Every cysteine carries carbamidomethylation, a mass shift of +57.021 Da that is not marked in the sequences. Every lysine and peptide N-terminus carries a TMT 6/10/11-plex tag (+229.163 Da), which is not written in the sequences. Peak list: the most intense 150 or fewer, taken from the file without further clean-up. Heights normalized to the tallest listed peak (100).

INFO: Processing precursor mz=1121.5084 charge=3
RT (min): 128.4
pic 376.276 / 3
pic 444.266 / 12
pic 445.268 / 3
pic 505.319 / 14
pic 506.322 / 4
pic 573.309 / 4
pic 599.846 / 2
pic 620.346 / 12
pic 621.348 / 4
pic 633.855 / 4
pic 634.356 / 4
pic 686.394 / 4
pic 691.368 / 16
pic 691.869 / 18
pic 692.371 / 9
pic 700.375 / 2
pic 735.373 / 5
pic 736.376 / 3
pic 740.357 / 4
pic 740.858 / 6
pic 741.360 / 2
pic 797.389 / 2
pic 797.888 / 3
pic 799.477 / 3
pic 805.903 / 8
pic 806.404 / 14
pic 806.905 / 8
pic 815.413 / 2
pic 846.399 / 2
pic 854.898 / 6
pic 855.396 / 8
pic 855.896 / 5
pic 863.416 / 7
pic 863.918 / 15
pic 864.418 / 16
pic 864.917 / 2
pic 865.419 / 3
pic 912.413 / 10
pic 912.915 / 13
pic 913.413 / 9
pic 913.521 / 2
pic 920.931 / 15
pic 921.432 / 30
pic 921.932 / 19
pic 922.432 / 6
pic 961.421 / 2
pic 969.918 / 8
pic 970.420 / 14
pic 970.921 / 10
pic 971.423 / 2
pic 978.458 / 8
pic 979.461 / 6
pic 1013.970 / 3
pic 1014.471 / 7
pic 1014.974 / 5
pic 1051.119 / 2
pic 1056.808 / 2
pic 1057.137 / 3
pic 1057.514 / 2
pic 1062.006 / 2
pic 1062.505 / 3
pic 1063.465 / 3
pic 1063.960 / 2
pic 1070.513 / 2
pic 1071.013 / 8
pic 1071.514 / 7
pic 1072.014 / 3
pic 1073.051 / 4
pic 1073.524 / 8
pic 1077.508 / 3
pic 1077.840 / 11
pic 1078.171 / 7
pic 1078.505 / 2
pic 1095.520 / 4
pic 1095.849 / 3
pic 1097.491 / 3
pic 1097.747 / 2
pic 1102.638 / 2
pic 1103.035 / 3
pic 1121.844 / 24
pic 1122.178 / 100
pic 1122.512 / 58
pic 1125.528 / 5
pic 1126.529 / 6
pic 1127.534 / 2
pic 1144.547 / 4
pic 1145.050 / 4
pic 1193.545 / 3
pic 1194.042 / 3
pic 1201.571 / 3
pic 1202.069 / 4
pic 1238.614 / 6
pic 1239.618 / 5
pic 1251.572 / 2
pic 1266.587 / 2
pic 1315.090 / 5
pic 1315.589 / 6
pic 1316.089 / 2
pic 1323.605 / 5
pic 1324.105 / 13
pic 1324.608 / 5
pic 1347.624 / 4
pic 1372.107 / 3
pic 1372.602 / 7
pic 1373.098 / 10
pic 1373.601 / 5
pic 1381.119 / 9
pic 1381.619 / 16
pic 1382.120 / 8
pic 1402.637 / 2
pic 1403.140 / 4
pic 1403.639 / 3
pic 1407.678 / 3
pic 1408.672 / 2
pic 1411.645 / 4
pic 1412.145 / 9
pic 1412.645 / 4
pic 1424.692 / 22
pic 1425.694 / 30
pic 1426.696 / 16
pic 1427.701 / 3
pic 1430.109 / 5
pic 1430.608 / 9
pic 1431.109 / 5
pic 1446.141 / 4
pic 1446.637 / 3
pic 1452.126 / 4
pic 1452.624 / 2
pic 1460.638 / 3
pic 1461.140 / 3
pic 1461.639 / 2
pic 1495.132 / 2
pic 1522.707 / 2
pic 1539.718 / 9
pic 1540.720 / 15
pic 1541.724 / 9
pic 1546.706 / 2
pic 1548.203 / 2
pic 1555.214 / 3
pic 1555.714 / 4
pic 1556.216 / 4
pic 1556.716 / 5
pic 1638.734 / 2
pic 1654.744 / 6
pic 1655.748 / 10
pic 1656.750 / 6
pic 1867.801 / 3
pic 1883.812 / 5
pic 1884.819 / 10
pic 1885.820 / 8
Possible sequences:
#1 VDEILNRQS[Phospho]DNDDDWIFNEDDEK: secure
Mods: phosphorylation on S9 | Protein match: Uncharacterized membrane protein (PF07_0086, Q8IBP1) | Position in protein: 148-170 | Observed mass: 3361.503 Da | Stretches of unproven order: V1-D2, R7-D10, N11-D12, N18-E19
Fragment matches: 376.276 is y1, 505.319 is y2, 620.346 is y3, 735.373 is y4, 978.458 is y6, 1125.528 is y7, 1238.614 is y8, 1424.692 is y9, 1539.718 is y10, 1654.744 is y11, 1883.812 is y13, 444.266 is b2, 573.309 is b3, 686.394 is b4, 799.477 is b5, 913.521 is b6, 740.357 is b10 2+, 854.898 is b12 2+, 912.413 is b13 2+, 969.918 is b14 2+, 846.399 is y5-H2O, 633.855 is b9-H3PO4 2+, 691.368 is b10-H3PO4 2+, 805.903 is b12-H3PO4 2+, 863.416 is b13-H3PO4 2+, 920.931 is b14-H3PO4 2+, 1013.970 is b15-H3PO4 2+, 1070.513 is b16-H3PO4 2+, 445.268 is b2 M+1, 506.322 is y2 M+1, 621.348 is y3 M+1, 634.356 is b9-H3PO4 2+ M+1, 691.869 is b10-H3PO4 2+ M+1, 692.371 is b10-H3PO4 2+ M+2, 736.376 is y4 M+1, 740.858 is b10 2+ M+1, 741.360 is b10 2+ M+2, 806.404 is b12-H3PO4 2+ M+1, 806.905 is b12-H3PO4 2+ M+2, 855.396 is b12 2+ M+1, 855.896 is b12 2+ M+2, 863.918 is b13-H3PO4 2+ M+1, 864.418 is b13-H3PO4 2+ M+2, 864.917 is b13-H3PO4 2+ M+3, 912.915 is b13 2+ M+1, 913.413 is b13 2+ M+2, 921.432 is b14-H3PO4 2+ M+1, 921.932 is b14-H3PO4 2+ M+2, 922.432 is b14-H3PO4 2+ M+3, 970.420 is b14 2+ M+1, 970.921 is b14 2+ M+2, 971.423 is b14 2+ M+3, 979.461 is y6 M+1, 1014.471 is b15-H3PO4 2+ M+1, 1014.974 is b15-H3PO4 2+ M+2, 1126.529 is y7 M+1, 1127.534 is y7 M+2, 1239.618 is y8 M+1, 1425.694 is y9 M+1, 1426.696 is y9 M+2, 1427.701 is y9 M+3, 1540.720 is y10 M+1, 1541.724 is y10 M+2, 1655.748 is y11 M+1, 1656.750 is y11 M+2, 1884.819 is y13 M+1, 1885.820 is y13 M+2

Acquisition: This sample is of Plasmodium falciparum 3D7 origin. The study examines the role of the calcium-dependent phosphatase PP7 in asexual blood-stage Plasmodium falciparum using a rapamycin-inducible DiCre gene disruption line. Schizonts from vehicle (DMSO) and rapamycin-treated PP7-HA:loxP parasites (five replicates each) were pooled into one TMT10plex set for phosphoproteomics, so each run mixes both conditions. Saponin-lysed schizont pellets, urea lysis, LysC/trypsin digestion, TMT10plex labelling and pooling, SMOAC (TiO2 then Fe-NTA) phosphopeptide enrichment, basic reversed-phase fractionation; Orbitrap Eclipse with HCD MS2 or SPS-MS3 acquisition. The sample: strain: 3D7 DiCre PP7-HA:loxP; material: schizonts (saponin-lysed parasite pellet); medium: RPMI 1640 with Albumax II in human erythrocytes; extract: SMOAC phosphopeptide enrichment, basic reversed-phase fractionation; tmt channels: vehicle (DMSO) vs rapamycin-induced PP7 disruption, 5 each; fraction: fraction 4. Proteins were proteolysed with trypsin. Acquired on Orbitrap Eclipse with CID.